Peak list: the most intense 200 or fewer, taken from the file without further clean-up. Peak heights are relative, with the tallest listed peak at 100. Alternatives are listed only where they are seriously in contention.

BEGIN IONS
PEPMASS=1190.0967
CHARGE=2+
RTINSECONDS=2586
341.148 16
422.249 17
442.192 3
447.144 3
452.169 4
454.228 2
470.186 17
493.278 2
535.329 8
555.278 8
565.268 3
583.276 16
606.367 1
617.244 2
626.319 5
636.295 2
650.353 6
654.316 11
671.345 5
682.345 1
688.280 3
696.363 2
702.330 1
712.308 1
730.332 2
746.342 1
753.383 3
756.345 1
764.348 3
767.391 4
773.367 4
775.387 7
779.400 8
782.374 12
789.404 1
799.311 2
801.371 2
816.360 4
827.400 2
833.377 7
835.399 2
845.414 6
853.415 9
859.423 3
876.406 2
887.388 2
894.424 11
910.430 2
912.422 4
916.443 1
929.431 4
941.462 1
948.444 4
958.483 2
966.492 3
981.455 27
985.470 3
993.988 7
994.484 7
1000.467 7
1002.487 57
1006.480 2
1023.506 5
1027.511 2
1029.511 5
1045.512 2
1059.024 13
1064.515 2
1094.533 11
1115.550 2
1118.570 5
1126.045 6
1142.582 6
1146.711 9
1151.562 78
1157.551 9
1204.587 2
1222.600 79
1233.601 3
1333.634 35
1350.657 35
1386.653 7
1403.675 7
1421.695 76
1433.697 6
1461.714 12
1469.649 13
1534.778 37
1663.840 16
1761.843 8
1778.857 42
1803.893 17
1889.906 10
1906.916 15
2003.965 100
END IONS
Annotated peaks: [(535.329, "y5"), (650.353, "y6"), (779.400, "y7"), (894.424, "y8"), (981.455, "y9"), (1094.533, "y10"), (1151.562, "y11"), (1222.600, "y12"), (1350.657, "y13"), (1421.695, "y14"), (1534.778, "y15"), (1663.840, "y16"), (1778.857, "y17"), (1906.916, "y18"), (2003.965, "y19"), (1002.487, "y19^2"), (1059.024, "y20^2"), (845.414, "b7"), (958.483, "b8"), (876.406, "y8-H2O"), (1204.587, "y12-H2O"), (1333.634, "y13-NH3"), (1403.675, "y14-H2O"), (1761.843, "y17-NH3"), (1889.906, "y18-NH3"), (827.400, "b7-H2O"), (941.462, "b8-NH3"), (341.148, "int(PQD)"), (454.228, "int(LPQD)"), (470.186, "int(PQDE)"), (583.276, "int(PQDEL)"), (654.316, "int(PQDELA)")]
Best candidate: VYLPQDELAQAGLSDEDIFAGK - confident
Calculated monoisotopic mass: 2378.1642 Da | Mass error: +6.2 ppm | Bonds covered: 16 of 21 | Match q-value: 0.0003 | Residues whose order the peaks leave open: V1-Y2, I18-K22

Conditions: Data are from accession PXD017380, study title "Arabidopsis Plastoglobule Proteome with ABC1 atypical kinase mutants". Sample from Arabidopsis thaliana. Sample details: strain: Col-0; time: 2.5 weeks growth; medium: soil, 16 hour photoperiod. The peptides result from digestion with trypsin. Note that the instrument was Q Exactive.